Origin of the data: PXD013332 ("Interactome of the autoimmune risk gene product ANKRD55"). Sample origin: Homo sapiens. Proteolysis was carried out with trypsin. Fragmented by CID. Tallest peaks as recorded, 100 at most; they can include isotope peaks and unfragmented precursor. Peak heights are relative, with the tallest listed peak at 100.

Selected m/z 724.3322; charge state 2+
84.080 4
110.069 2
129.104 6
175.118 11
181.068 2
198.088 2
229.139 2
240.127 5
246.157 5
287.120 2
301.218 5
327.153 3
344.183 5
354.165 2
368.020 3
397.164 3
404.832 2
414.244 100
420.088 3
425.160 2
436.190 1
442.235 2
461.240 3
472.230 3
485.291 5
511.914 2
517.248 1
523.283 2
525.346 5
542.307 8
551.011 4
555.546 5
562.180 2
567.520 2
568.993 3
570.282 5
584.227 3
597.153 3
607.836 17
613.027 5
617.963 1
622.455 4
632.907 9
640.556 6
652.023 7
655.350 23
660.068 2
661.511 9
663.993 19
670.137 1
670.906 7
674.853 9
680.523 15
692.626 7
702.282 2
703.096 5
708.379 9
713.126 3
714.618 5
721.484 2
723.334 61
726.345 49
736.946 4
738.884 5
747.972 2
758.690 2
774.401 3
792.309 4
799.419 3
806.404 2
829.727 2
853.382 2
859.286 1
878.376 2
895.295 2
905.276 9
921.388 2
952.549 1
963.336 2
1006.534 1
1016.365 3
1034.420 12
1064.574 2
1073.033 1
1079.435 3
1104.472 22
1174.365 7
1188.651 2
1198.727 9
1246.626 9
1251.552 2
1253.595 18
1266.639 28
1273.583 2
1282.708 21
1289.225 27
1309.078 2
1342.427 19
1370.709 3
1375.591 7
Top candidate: SQKPEAGGC[Trioxidation]GAPAAR (fairly confident, 85%)
Mods: trioxidation on C9 | Formula: C56H94N20O23S | Error: -1.6 ppm | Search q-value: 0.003 | Organism: Homo sapiens
Fragment ions:
ion	m/z
y4	414.24
y12	1104.47
b11	1034.42
y1	175.12
y6	542.31
y2	246.16
b5	570.28
y5	485.29
imm. K-NH3	84.08
b2-H2O	198.09
y10	878.38